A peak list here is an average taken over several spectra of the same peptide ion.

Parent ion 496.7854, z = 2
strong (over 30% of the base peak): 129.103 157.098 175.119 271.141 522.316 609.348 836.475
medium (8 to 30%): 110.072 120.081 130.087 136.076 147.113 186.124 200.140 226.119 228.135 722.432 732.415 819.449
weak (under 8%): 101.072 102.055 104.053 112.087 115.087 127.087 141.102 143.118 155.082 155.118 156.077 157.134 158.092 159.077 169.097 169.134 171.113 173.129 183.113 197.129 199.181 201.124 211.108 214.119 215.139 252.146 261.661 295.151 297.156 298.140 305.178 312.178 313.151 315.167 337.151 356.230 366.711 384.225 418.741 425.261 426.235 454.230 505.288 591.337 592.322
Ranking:
- GVNLSPLHR (99%)
Modifications: none
Matched intensity: 76%
Backbone bonds with an ion: 7 of 8
Identified fragments:
175.119	y1 +R
312.178	y2 +H
425.261	y3 +L
522.316	y4 +P
261.661	y4++
609.348	y5 +S
305.178	y5++
722.432	y6 +L
836.475	y7 +N
418.741	y7++
157.098	b2 +GV
271.141	b3 +N
384.225	b4 +L
158.092	y1-NH3
295.151	y2-NH3
505.288	y4-NH3
591.337	y5-H2O
592.322	y5-NH3
819.449	y7-NH3
454.230	b5-NH3
129.103	a2
356.230	a4
173.129	int LS-CO
183.113	int LS-H2O
186.124	int VN-CO
200.140	int NL-CO
201.124	int LS
214.119	int VN
228.135	int NL
297.156	int NLS-H2O
315.167	int NLS
110.072	imm. H
112.087	imm. R-NH3

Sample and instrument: The sample under study is from Escherichia coli. Acquired with HCD fragmentation.